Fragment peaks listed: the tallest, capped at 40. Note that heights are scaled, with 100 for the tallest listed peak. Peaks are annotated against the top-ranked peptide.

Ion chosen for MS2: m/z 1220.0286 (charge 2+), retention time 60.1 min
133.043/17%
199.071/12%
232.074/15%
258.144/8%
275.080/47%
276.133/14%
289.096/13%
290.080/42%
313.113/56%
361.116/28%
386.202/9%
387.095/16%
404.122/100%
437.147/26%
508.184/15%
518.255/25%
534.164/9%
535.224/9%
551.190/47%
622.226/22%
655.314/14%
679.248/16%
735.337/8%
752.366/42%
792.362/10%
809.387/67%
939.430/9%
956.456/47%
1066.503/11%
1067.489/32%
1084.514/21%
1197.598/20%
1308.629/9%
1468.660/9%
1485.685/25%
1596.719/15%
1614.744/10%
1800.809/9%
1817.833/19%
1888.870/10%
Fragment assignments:
518.255	y4
655.314	y5 +H
752.366	y6 +P
809.387	y7 +G
956.456	y8 +F
1084.514	y9 +Q
1197.598	y10 +I
1485.685	y12 +C[+57.0215]Q
1817.833	y15 +GFQ
1888.870	y16 +A
275.080	b2 +[+43.0058]-AC[+57.0215]
404.122	b3 +E
551.190	b4 +F
622.226	b5 +A
679.248	b6 +G
258.144	y2-NH3
386.202	y3-H2O
735.337	y6-NH3
792.362	y7-NH3
939.430	y8-NH3
1066.503	y9-H2O
1067.489	y9-NH3
1308.629	y11-NH3
1468.660	y12-NH3
1596.719	y13-NH3
1800.809	y15-NH3
276.133	FQ internal
289.096	QC[+57.0215] internal
290.080	C[+57.0215]E internal
437.147	C[+57.0215]EF internal
508.184	C[+57.0215]EFA internal
133.043	C(cam) immonium
Assignment: [+43.0058]-AC[+57.0215]EFAGFQC[+57.0215]QIQFGPHNEQK
Estimated confidence: secure
Calculated mass: 2438.0532 Da | Mass error: -4.3 ppm | Explained intensity: 83% | Bonds covered: 13 of 19 | Organism: Homo sapiens | Observed mass: 2438.043 Da | Order not shown by the fragments: A1-C2, F7-Q8, C9-Q10, N17-K20

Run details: organism=Homo sapiens. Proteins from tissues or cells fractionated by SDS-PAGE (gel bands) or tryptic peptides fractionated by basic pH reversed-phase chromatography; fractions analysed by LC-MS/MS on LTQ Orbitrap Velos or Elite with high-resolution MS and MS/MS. Sample conditions: clinical group: histologically normal; time: adult; material: CD4+ T cells; extract: basic reversed-phase peptide fractionation; method: basic reversed-phase fractionation, LTQ Orbitrap Elite; fraction: 24. Digestion was done with trypsin. These are HCD spectra.